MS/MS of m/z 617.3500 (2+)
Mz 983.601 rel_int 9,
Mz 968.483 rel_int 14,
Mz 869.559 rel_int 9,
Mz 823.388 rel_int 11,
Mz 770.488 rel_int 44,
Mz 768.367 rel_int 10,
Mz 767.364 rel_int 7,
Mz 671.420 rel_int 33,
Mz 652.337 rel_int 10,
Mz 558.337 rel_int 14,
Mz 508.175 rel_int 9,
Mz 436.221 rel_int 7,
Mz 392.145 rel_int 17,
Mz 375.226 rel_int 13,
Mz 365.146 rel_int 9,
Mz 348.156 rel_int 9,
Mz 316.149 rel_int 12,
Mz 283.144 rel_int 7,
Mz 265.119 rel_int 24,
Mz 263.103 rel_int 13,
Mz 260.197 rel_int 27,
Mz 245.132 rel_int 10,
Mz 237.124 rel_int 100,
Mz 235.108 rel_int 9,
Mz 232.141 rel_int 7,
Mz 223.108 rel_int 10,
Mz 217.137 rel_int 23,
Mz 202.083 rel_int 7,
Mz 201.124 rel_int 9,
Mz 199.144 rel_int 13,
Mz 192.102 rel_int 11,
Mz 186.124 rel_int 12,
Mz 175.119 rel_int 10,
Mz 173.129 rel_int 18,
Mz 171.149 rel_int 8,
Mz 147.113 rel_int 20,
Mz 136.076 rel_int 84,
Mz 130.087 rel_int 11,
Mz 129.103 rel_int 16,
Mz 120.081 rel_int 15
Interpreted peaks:
136.076	Imm-Y
770.488	y7+
671.420	y6+
558.337	y5+
175.119	y1+
223.108	a2+
869.559	y8+
983.601	y9+
365.146	b3+
232.141	y2+
Assignment: YSNVVINLVGR, 99%
Share of listed intensity explained: 33% | Cleavages seen: 7 of 10 | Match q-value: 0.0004 | Residues whose order the peaks leave open: Y1-S2, N7-V9

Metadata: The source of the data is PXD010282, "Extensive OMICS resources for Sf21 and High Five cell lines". The study covers Spodoptera frugiperda and Trichoplusia ni. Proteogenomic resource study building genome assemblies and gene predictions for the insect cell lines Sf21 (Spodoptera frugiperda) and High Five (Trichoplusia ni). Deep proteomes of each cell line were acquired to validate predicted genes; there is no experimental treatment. Protease for the digest: trypsin. Multiply charged fragments may be listed at their singly charged m/z, since the data were charge-deconvoluted.